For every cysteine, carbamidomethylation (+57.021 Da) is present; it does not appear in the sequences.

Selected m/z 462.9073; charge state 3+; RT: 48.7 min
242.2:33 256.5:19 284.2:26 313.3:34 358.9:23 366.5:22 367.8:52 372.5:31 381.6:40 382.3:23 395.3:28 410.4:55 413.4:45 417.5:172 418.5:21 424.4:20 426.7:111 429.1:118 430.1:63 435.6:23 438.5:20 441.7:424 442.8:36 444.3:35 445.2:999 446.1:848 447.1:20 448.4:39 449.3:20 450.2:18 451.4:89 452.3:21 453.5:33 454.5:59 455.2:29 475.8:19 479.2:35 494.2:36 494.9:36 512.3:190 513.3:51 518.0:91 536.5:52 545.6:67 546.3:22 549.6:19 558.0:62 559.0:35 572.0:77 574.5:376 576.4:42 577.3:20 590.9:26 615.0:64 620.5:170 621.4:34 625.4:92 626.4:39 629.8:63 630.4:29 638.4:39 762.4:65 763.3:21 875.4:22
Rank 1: M[Oxidation]PAYPWLVEHK
Probability correct: 0.99
PTMs: oxidation on M1
Calculated mass: 1385.6802 Da
Mass error: +14.3 ppm
Cleavages seen: 7 of 10
Observed mass: 1385.700 Da
Labelled peaks: 284.2 -> y2; 395.3 -> y3-H2O; 413.4 -> y3; 429.1 -> b7-H2O(2+); 479.2 -> b4; 512.3 -> y4; 513.3 -> y4 isotope; 576.4 -> b5; 577.3 -> b5 isotope; 620.5 -> y10(2+); 625.4 -> y5; 626.4 -> y5 isotope; 762.4 -> b6; 763.3 -> b6 isotope; 875.4 -> b7

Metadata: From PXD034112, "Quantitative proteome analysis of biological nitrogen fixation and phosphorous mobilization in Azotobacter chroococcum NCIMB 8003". The sample: organism: Azotobacter chroococcum; strain: NCIMB 8003; material: cells. Cleaved with trypsin. Spectra were acquired by CID fragmentation; the instrument was Orbitrap Fusion. Fragments were measured at unit resolution, so match them within 0.5 m/z.